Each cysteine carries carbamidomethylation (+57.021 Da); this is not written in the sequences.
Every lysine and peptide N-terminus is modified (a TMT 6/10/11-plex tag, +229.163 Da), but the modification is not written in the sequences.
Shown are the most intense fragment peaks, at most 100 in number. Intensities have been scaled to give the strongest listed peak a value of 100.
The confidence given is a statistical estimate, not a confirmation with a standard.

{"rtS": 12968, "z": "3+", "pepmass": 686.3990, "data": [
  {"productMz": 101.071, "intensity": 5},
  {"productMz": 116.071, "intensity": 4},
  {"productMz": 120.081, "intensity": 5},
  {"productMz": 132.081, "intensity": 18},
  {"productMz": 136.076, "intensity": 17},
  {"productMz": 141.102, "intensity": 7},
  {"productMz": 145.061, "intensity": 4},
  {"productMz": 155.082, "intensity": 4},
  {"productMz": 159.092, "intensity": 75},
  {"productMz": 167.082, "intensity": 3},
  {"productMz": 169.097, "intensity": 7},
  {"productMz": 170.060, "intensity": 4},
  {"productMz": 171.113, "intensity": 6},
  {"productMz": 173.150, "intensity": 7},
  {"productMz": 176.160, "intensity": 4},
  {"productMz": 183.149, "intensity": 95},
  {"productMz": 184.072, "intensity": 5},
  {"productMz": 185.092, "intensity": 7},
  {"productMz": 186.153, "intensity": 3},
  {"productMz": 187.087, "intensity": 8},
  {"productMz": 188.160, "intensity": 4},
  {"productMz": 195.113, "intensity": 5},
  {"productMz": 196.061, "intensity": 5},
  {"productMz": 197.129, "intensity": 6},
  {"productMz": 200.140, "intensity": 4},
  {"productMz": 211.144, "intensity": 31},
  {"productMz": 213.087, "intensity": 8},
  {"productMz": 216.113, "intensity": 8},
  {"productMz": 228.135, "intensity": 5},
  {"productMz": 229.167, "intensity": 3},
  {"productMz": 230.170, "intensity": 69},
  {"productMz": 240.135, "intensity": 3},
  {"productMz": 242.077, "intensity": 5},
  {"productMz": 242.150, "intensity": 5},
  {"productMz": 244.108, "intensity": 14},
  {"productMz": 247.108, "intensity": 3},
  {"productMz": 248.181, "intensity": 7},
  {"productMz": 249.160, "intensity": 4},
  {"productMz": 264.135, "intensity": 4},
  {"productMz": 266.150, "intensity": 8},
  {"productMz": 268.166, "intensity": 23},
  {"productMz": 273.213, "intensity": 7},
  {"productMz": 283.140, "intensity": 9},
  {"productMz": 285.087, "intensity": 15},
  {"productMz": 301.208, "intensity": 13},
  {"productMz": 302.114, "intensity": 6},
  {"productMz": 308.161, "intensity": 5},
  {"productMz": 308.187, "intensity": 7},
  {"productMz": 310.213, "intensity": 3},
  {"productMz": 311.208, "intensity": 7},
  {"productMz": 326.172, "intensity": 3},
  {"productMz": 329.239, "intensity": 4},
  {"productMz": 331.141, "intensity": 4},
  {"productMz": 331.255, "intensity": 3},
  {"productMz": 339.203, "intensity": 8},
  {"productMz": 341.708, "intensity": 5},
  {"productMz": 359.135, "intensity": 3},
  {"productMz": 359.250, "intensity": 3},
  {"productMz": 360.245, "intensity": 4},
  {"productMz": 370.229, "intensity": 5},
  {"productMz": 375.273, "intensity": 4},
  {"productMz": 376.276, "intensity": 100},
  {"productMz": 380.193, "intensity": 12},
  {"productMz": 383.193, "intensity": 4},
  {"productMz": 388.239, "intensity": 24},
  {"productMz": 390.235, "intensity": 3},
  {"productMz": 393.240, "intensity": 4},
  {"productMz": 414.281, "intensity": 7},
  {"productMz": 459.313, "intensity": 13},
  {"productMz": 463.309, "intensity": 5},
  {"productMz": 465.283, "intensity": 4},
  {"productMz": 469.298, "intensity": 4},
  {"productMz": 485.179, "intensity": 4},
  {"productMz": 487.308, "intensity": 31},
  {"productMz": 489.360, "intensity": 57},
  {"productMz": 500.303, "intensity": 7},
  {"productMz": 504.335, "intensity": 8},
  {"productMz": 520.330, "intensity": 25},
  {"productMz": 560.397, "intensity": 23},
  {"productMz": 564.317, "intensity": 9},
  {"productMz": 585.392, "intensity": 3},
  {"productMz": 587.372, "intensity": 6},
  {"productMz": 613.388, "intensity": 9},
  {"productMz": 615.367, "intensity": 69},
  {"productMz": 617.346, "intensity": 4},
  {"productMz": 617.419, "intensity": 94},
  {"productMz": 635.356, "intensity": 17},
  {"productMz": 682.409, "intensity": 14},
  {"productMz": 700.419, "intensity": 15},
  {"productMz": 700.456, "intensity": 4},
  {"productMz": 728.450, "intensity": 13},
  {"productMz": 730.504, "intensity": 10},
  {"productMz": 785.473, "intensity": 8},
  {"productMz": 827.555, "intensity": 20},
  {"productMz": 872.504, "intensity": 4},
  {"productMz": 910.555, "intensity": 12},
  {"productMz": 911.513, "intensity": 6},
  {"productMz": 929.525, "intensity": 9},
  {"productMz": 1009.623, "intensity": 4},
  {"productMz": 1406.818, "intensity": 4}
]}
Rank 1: ASVQLGSGWDPLGALK (prob. 99%)
Elemental formula: C88[13C]8H155N21[15N]2O26
Calculated mass: 2056.1723 Da
Share of listed intensity explained: 71%
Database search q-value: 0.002
Protein: Uncharacterized protein (EMIHUDRAFT_444395, R1CGD3)
Position in protein: 80-95
Neutral mass: 2056.175 Da
Specificity: one end was not made by the enzyme
Order not shown by the fragments: W9-D10
Identified fragments: y1 at 376.276, y2 at 489.360, y3 at 560.397, y4 at 617.419, y5 at 730.504, y6 at 827.555, y6^2+ at 414.281, b1 at 301.208, b2 at 388.239, b3 at 487.308, b4 at 615.367, b5 at 728.450, b6 at 785.473, b7 at 872.504, b8 at 929.525, y1-17 at 359.250, b2-18 at 370.229, b3-18 at 469.298, b8-18 at 911.513, a1 at 273.213, a2 at 360.245, a3 at 459.313, a4 at 587.372, a5 at 700.456, internal GS at 145.061, internal LG at 171.113, internal PL-28 at 183.149, internal DP-28 at 185.092, internal VQ-28 at 200.140, internal PL at 211.144, internal DP at 213.087, internal GW-28 at 216.113, internal VQ at 228.135, internal QL at 242.150, internal GW at 244.108, internal PLG at 268.166, internal WD at 302.114, internal DPL at 326.172, internal SGW at 331.141, internal PLGA at 339.203, internal GWD at 359.135, internal DPLG at 383.193, immonium Q at 101.071, immonium W at 159.092, whole tag at 230.170

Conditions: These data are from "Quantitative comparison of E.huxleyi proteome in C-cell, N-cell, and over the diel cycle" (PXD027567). The origin of the sample is Emiliania huxleyi. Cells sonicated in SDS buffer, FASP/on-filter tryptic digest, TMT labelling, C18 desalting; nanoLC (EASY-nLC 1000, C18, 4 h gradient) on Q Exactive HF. The proteins had been digested by trypsin. Spectra from Q Exactive HF, fragmentation method HCD.